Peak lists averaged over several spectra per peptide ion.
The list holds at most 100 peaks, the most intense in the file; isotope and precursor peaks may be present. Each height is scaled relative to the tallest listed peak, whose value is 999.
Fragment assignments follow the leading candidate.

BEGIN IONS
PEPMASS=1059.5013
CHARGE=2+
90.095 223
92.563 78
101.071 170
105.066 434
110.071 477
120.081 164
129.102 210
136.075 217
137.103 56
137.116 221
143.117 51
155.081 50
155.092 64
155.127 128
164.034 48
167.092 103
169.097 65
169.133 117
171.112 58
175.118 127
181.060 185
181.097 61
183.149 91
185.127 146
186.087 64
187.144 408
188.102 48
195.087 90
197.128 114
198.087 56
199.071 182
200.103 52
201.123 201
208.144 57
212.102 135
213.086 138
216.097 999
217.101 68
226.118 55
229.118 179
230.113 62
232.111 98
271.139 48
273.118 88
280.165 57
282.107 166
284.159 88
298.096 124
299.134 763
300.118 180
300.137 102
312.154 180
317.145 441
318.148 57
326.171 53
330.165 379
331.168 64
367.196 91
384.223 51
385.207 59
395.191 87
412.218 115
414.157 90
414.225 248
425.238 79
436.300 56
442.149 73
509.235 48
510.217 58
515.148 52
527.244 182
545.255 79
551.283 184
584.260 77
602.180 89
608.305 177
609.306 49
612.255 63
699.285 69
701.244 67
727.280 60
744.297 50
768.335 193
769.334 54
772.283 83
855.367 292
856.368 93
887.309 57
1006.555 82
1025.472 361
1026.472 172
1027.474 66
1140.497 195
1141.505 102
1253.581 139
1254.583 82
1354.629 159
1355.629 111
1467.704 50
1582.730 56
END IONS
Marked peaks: 216.10 (b2+ +SQ) | 317.15 (b3+ +T) | 545.26 (b5+ +ID) | 129.10 (y1-H2O+) | 198.09 (b2-H2O+) | 199.07 (b2-NH3+) | 299.13 (b3-H2O+) | 300.12 (b3-NH3+) | 412.22 (b4-H2O+) | 527.24 (b5-H2O+) | 188.10 (a2+) | 312.15 (internal TID-H2O) | 330.17 (internal TID) | 101.07 (imm Q) | 110.07 (imm H) | 217.10 (b2+ isotope) | 300.14 (b3-H2O+ isotope) | 318.15 (b3+ isotope) | 331.17 (internal TID isotope)
Best match: SQTIDLTLD[Carbamidomethyl]GLSC[Carbamidomethyl]GH[Carbamidomethyl]C[Carbamidomethyl]VK (prob. 0.60)

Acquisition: In terms of species, the sample is from Escherichia coli. Fragmentation technique: HCD.